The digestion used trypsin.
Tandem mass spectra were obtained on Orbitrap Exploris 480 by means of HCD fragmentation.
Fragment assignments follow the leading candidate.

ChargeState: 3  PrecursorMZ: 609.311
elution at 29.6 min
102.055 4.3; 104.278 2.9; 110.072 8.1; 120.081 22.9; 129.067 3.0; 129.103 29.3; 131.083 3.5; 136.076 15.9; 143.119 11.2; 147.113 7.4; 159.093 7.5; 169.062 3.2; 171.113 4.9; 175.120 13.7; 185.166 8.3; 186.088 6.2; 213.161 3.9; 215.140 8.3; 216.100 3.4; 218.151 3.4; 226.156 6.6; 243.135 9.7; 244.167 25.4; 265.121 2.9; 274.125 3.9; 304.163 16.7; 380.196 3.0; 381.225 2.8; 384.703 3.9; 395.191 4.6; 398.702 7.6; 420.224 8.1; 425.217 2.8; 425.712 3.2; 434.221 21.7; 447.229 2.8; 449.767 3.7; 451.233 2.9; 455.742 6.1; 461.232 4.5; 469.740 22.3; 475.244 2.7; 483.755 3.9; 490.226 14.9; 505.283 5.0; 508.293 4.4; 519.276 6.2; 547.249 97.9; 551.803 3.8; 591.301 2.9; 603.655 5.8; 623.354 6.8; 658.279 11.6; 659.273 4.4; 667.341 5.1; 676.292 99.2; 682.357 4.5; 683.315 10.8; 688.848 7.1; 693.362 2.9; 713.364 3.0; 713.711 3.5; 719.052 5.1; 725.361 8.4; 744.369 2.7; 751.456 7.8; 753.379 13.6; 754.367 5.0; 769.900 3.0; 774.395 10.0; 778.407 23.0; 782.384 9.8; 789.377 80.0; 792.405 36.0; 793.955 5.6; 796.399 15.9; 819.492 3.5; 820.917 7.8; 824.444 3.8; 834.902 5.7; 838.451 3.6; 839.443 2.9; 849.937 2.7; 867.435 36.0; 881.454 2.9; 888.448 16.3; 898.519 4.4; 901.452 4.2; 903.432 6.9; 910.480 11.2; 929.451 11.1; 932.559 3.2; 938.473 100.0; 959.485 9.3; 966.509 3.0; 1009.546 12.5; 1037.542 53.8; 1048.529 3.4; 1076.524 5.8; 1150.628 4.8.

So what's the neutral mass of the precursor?
1824.911 Da, obtained as 3 × (m/z − 1.00728).

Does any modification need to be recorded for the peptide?
No, nothing to report.

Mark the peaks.
m/z 175.120: y1 +R
m/z 304.163: y2 +E
m/z 490.226: y4 +GE
m/z 547.249: y5 +G
m/z 274.125: y5++
m/z 676.292: y6 +E
m/z 789.377: y7 +L
m/z 395.191: y7++
m/z 888.448: y8 +V
m/z 959.485: y9 +A
m/z 820.917: y15++
m/z 186.088: b2 +AN
m/z 683.315: b6
m/z 796.399: b7 +L
m/z 398.702: b7++
m/z 867.435: b8 +A
m/z 434.221: b8++
m/z 938.473: b9 +A
m/z 469.740: b9++
m/z 1037.542: b10 +V
m/z 519.276: b10++
m/z 1150.628: b11 +L
m/z 265.121: y5-H2O++
m/z 658.279: y6-H2O
m/z 659.273: y6-NH3
m/z 169.062: b2-NH3
m/z 425.217: b8-H2O++
m/z 425.712: b8-NH3++
m/z 461.232: b9-NH3++
m/z 688.848: b14-NH3++
m/z 839.443: a8
m/z 910.480: a9
m/z 1009.546: a10
m/z 143.119: int. AV-CO
m/z 171.113: int. AV
m/z 185.166: int. VL-CO
m/z 213.161: int. VL
m/z 215.140: int. LE-CO
m/z 243.135: int. LE
m/z 682.357: int. PREDLA
m/z 102.055: immonium E

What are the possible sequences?
ANPREDLAAVLEGGEER (confidence 0.99)

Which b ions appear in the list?
b2, b6, b7, b8, b9, b10 and b11.

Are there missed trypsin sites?
1; cleavage was missed after R4.

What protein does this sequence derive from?
1-acyl-sn-glycerol-3-phosphate acyltransferase, putative (DVU_1688, Q72BE8, Nitratidesulfovibrio vulgaris), residues 143 to 159.

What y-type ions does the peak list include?
y1, y2, y4, y5, y6, y7, y8, y9 and y15.